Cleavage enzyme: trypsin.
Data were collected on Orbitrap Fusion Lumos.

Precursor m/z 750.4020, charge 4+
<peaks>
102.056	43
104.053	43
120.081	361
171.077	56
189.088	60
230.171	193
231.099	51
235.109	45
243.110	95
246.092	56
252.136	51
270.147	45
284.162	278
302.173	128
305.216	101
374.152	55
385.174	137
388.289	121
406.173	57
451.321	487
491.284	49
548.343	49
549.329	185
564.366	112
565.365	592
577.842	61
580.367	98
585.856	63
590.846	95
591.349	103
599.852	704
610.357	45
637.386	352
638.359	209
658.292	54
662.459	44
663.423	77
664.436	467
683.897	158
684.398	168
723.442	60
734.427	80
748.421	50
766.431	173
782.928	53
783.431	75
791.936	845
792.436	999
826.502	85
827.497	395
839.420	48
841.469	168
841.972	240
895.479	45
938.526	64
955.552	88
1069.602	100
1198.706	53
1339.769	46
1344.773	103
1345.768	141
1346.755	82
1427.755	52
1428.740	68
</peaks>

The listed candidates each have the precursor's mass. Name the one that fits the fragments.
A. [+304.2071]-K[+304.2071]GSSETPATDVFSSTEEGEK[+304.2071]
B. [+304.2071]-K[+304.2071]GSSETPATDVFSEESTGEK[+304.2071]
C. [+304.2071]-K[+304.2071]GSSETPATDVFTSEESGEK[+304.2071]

Pick A, [+304.2071]-K[+304.2071]GSSETPATDVFSSTEEGEK[+304.2071]. The b and y ions that match come to 12 for A, 10 for B and 10 for C.

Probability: 99%
Annotated peaks: 102.056 immonium E; 120.081 immonium F; 252.136 int(TPA-H2O); 270.147 int(TPA); 305.216 tag ion; 385.174 int(PATD); 451.321 y1+; 549.329 b5++; 580.367 y2+; 590.846 b6-H2O++; 591.349 b6-H2O++ 13C; 599.852 b6++; 637.386 y3+; 683.897 b8++; 684.398 b8++ 13C; 734.427 b9++; 748.421 y4-H2O+; 766.431 y4+; 782.928 b10-H2O++; 783.431 b10-NH3++; 791.936 b10++; 792.436 b10++ 13C; 841.469 b11++; 841.972 b11++ 13C; 895.479 y5+; 1198.706 b6+